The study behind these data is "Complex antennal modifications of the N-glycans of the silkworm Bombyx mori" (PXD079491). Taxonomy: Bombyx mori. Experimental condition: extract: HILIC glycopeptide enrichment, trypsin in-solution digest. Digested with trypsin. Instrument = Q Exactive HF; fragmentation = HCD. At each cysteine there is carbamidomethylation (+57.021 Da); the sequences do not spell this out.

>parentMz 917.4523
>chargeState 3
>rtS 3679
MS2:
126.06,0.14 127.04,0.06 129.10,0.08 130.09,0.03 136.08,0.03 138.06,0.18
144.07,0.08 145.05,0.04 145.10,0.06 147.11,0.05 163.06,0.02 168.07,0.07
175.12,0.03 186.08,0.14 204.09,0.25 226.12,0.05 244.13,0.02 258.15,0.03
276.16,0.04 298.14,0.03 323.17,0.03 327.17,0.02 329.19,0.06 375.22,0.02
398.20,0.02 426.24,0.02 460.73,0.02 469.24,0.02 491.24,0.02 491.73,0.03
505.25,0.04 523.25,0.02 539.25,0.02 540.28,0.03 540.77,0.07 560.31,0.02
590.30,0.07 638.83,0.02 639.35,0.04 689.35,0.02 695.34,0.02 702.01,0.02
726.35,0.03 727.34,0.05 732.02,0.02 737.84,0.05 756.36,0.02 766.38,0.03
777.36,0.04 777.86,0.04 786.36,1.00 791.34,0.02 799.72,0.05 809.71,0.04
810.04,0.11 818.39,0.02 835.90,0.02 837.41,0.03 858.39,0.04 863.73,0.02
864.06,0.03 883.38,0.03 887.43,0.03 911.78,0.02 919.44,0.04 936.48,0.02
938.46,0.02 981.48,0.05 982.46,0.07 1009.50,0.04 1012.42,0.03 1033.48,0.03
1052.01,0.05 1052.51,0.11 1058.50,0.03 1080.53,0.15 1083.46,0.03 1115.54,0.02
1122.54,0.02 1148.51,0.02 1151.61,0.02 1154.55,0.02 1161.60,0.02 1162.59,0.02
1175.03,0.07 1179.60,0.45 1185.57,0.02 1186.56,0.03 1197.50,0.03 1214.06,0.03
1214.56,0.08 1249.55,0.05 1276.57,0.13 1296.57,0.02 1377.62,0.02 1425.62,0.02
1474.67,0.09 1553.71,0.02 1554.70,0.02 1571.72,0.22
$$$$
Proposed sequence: DKPAEPQTAAAVPPQTDNTEEANVEK
ID confidence: almost certain
Calculated mass: 2749.3042 Da | Share of listed intensity explained: 54% | Cleavages seen: 18 of 25 | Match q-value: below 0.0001 | Precursor neutral mass: 2749.335 Da | Stretches of unproven order: D1-K2, P3-Q7, T8-A9, A22-N23
Peak assignments:
- 786.36: y14^2
- 1179.60: b12
- 1571.72: y14
- 1080.53: b11
- 1474.67: y13
- 129.10: y1-18
- 540.77: b11^2
- 590.30: b12^2
- 226.12: b2-18
- 737.84: y13^2
- 1249.55: y11
- 147.11: y1
- 505.25: b10^2
- 777.86: y14-17^2
- 777.36: y14-18^2
- 276.16: y2
- 1009.50: b10
- 919.44: y8
- 258.15: y2-18
- 540.28: internal PQTAAA
- 766.38: b7
- 130.09: y1-17
- 1033.48: y9
- 323.17: b3-18
- 298.14: internal PAE
- 938.46: b9
- 1148.51: y10
- 539.25: internal PPQTD
- 244.13: b2
- 460.73: b9-18^2
- 1554.70: y14-17
- 638.83: b13^2
- 911.78: precursor-17^3
- 1161.60: b12-18
- 560.31: y5
- 469.24: internal PQTAA
- 689.35: y6
- 1151.61: a12
- 523.25: b5-18
- 1377.62: y12
- 818.39: y7
- 835.90: y15^2
- 1553.71: y14-18
- 327.17: internal PQT
- 375.22: y3
- 398.20: internal PQTA
- 426.24: internal KPAE